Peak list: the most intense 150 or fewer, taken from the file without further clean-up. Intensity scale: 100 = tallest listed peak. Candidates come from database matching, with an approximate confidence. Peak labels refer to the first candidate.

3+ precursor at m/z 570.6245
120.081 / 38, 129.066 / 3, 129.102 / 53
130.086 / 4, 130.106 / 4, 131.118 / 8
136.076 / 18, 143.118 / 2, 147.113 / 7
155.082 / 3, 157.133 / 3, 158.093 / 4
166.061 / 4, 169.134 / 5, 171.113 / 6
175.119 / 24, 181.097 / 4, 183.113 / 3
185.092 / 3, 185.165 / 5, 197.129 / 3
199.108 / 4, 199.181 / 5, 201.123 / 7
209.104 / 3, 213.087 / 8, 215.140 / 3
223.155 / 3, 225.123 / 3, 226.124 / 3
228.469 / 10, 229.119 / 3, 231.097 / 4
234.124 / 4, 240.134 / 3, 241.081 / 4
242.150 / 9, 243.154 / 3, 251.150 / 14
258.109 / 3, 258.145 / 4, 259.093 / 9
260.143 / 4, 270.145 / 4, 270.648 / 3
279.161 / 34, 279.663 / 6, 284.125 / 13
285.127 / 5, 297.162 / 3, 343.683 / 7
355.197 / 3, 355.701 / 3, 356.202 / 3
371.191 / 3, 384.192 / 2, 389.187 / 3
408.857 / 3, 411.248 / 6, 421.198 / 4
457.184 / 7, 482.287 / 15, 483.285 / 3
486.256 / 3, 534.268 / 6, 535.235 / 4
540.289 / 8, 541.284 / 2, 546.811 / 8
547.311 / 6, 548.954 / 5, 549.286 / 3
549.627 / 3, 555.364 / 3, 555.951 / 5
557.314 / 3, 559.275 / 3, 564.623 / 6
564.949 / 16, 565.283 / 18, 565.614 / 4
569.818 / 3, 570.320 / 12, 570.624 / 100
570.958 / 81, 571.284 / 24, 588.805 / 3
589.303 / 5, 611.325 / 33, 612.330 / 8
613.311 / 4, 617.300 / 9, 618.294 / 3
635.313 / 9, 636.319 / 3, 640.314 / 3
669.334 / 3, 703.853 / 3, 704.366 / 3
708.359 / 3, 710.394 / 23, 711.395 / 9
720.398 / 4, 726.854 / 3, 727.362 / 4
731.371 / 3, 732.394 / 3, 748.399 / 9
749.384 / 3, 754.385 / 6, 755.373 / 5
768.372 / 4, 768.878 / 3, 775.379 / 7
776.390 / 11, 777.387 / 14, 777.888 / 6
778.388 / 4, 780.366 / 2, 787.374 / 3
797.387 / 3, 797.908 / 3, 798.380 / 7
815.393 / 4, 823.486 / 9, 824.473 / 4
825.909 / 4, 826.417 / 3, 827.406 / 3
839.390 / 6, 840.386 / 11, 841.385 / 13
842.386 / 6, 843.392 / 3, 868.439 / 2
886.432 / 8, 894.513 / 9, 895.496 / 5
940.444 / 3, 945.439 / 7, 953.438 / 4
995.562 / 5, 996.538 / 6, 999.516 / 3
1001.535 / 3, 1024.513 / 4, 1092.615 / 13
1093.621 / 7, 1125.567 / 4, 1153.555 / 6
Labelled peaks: 570.624 [precursor^3+], 570.958 [precursor^3+ isotope], 120.081 [immonium F], 279.161 [y4^2+], 175.119 [y1], 565.283 [precursor-NH3^3+ isotope], 564.949 [precursor-NH3^3+], 777.387 [y12^2+], 635.313 [b5], 617.300 [b5-H2O], 748.399 [b6], 540.289 [y4-NH3], 798.380 [y6-NH3], 343.683 [y5^2+], 945.439 [y7-NH3], 777.888 [y12^2+ isotope], 564.623 [precursor-H2O^3+], 1153.555 [b9], 534.268 [b4], 279.663 [y4^2+ isotope], 768.372 [b12^2+], 778.388 [y12^2+ 2nd isotope], 1024.513 [b8], 158.093 [y1-NH3], 815.393 [y6], 565.614 [precursor-NH3^3+ 2nd isotope], 726.854 [y11^2+], 588.805 [y9^2+], 618.294 [b5-NH3], 703.853 [b11^2+], 797.387 [y6-H2O], 669.334 [y5-NH3], 768.878 [b12^2+ isotope], 636.319 [b5 isotope], 731.371 [b6-NH3], 557.314 [y4]
ID: RTFETIFEEPRER (0.99)
Elemental formula: C75H116N22O24; Monoisotopic mass: 1708.8533 Da; Mass error: -0.9 ppm; Bond coverage: 10 of 12; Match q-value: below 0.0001; Protein's organism: Homo sapiens; Residues the ladder does not order: F3-E4, P10-R11
Apparently also in the isolation window: MKEEVPTALVEAHVR (3+), giving 260.143 [b2], 389.187 [b3], 411.248 [y3], 482.287 [y4], 611.325 [y5], 710.394 [y6], 886.432 [b8], 894.513 [y8], 995.562 [y9], 999.516 [b9], 1092.615 [y10]

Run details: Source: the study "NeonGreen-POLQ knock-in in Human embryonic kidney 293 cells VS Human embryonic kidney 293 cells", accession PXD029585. Species sampled: Homo sapiens. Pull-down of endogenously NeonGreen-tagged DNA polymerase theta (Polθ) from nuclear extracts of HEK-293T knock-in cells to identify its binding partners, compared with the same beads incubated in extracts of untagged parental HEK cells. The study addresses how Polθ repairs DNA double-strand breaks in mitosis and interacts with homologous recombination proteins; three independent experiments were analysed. The sample: strain: HEK-293T; material: nuclear extract; extract: mNeonGreen-Trap immunoprecipitation. enzyme=trypsin. Spectra were acquired by HCD fragmentation; the instrument was Orbitrap Exploris 480.